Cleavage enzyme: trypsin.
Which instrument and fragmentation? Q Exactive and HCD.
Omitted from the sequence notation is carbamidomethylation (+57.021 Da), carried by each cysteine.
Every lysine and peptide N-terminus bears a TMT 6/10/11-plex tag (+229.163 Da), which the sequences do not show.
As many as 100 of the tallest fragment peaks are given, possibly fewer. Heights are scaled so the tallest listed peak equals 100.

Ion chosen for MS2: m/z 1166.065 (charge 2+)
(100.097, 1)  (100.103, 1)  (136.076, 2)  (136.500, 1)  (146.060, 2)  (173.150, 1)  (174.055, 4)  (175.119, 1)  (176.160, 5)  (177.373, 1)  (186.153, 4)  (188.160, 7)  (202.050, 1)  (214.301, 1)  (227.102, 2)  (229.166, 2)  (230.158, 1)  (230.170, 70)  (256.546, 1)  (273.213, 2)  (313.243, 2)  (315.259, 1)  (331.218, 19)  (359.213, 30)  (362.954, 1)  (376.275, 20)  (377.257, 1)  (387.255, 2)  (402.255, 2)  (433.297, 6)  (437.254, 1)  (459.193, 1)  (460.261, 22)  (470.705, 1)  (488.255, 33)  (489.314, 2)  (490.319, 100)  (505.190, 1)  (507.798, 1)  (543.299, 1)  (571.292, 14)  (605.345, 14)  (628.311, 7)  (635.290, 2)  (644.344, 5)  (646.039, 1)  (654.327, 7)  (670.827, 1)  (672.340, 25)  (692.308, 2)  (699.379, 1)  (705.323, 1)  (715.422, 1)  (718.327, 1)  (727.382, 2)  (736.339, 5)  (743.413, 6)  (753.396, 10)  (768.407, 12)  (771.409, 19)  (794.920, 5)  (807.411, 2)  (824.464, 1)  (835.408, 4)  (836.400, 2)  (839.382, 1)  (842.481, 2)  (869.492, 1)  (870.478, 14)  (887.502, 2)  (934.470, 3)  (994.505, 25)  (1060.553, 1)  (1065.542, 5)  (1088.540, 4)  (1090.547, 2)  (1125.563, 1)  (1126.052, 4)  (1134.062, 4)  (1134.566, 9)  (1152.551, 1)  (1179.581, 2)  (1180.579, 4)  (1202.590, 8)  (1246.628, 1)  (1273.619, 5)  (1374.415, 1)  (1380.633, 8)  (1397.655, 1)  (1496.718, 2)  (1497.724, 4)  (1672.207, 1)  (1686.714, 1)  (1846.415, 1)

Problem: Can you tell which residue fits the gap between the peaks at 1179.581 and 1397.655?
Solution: The gap amounts to 218.074; the matching residue is tryptophan (W) with dioxidation at residue mass 218.069.

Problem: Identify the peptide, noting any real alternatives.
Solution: EEM[Oxidation]TVVW[Dioxidation]NAPEYDGGK
Certainty: highly likely

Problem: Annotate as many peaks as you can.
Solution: y1 376.275 | y2 433.297 | y3 490.319 | y4 605.345 | y5 768.407 | y7 994.505 | y8 1065.542 | y9 1179.581 | y10 1397.655 | y11 1496.718 | b1 359.213 | b2 488.255 | b3 635.290 | b4 736.339 | b5 835.408 | b6 934.470 | b7 1152.551 | y10-NH3 1380.633 | b3-CH4SO 571.292 | b4-CH4SO 672.340 | b4-H2O 718.327 | b5-CH4SO 771.409 | b6-CH4SO 870.478 | b7-CH4SO 1088.540 | b8-CH4SO 1202.590 | b9-CH4SO 1273.619 | a1 331.218 | a2 460.261 | a5 807.411 | parent-CH4SO^2 1134.062 | internal-PE 227.102 | internal-PEYD 505.190 | Imm-Y 136.076 | cleaved tag 230.170 | parent-CH4SO^2 isotope 1134.566